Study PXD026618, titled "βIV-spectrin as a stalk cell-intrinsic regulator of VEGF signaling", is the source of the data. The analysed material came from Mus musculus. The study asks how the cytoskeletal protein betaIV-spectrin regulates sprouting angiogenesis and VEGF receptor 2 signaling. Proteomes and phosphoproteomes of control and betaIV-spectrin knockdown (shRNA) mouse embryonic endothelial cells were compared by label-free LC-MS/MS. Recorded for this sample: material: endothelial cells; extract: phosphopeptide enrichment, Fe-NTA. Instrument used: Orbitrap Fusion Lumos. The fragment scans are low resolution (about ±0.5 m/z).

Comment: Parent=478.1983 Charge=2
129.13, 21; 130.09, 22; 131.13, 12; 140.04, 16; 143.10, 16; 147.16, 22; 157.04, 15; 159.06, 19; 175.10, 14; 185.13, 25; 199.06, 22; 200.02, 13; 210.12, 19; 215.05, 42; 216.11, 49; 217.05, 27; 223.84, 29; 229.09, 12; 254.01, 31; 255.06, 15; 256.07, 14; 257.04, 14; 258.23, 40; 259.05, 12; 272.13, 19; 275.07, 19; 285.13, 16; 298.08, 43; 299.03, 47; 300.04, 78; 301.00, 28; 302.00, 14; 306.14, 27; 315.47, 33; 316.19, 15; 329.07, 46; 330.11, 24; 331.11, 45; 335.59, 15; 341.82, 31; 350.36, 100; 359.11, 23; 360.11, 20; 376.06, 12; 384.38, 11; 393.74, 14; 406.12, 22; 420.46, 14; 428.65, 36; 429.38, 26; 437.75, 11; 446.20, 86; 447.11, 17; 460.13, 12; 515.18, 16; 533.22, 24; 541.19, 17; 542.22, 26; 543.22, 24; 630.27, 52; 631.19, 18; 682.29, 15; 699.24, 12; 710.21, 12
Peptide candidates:
  ASS[Phospho]PSPSSR (prob. 90%)
  AS[Phospho]SPSPSSR (prob. 10%)
Same sequence; the site is what is uncertain.
Molecular formula: C34H59N12O18P | Matched intensity: 26% | Species: Mus musculus | Neutral mass: 954.382 Da
Identified fragments (best match): y1 at 175.10; y4 at 446.20; y5 at 533.22; y6 at 630.27; b2 at 159.06; y1-H2O at 157.04; y7-H3PO4 at 699.24; y7-H3PO4++ at 350.36; a3 at 298.08; parent-H3PO4++ at 429.38; y4 isotope at 447.11; y6 isotope at 631.19